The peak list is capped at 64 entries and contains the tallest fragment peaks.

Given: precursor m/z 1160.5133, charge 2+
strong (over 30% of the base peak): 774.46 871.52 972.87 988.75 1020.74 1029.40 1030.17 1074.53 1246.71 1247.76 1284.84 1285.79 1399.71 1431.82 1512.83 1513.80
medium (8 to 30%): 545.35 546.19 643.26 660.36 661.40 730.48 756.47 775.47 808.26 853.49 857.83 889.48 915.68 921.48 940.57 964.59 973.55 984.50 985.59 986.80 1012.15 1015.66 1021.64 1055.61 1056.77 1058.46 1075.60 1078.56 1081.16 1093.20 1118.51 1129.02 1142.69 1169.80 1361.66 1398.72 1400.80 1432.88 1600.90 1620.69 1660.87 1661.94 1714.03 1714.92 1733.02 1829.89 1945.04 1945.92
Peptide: NDDPFANDGKPIDISDDDLPF [0.99]
Mods: none; Chemical formula: C101H146N24O39; Matched intensity: 49%; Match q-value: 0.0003; Residues the ladder does not order: N1-D3, P4-A6, G9-K10, P11-I12, S15-D17, L19-F21
Identified fragments: y18²⁺ = 988.75, y11 = 1246.71, b12 = 1284.84, b14 = 1512.83, b10 = 1074.53, y13 = 1431.82, b14 M+1 = 1513.80, b13 = 1399.71, b7 = 774.46, b12 M+1 = 1285.79, b8-H2O = 871.52, y11 M+1 = 1247.76, b8 = 889.48, y15 = 1660.87, y13 M+1 = 1432.88, b6 = 660.36, y15 M+1 = 1661.94, b13 M+1 = 1400.80, b10 M+1 = 1075.60, b17²⁺ = 915.68, b17 = 1829.89, y8 = 921.48, b18 = 1945.04, b18 M+1 = 1945.92, b7 M+1 = 775.47, b6-NH3 or b12²⁺ = 643.26, b7-H2O = 756.47

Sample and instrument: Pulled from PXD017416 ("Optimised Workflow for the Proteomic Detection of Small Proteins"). Taxonomy: Bacillus subtilis subsp. subtilis str. 168. Recorded for this sample: strain: 168 trp+; material: cells (intracellular proteins); extract: Arg-C digest; method: LTQ Orbitrap Elite, CID. The fragmentation method was CID. MS2 resolution: low (0.5 m/z tolerance).